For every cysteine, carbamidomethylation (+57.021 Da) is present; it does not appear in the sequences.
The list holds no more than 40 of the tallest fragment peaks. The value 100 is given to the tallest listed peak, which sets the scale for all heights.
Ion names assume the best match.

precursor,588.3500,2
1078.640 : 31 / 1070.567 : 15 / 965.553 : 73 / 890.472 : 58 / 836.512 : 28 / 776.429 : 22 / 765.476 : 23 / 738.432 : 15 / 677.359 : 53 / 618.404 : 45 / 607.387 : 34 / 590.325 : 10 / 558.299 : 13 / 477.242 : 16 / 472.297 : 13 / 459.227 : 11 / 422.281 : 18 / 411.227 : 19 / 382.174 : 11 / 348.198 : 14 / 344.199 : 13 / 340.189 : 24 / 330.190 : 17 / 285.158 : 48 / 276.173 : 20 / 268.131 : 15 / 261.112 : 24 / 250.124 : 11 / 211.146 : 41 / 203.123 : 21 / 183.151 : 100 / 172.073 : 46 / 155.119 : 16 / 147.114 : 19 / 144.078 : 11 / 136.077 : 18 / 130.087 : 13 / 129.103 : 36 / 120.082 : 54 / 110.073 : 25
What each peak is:
120.08,imm. F
129.10,y1-H2O
130.09,y1-NH3
147.11,y1
183.15,a2
211.15,b2
276.17,internal-FK
340.19,b3
344.20,internal-FPV
411.23,b4
422.28,y3
472.30,internal-PVFK
558.30,b5
618.40,y5
765.48,y6
836.51,y7
965.55,y8
1078.64,y9
Interpretation: PLEAFPVFKK (very strong)
Error: +8.9 ppm; Cleavages seen: 7 of 9; Protein: N-alpha-acetyltransferase 40 (NAA40, Q86UY6); Location: 38-47; Precursor neutral mass: 1174.685 Da; Order not shown by the fragments: P6-V7, F8-K9

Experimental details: In terms of species, the sample is from Homo sapiens. Fragmentation type: HCD.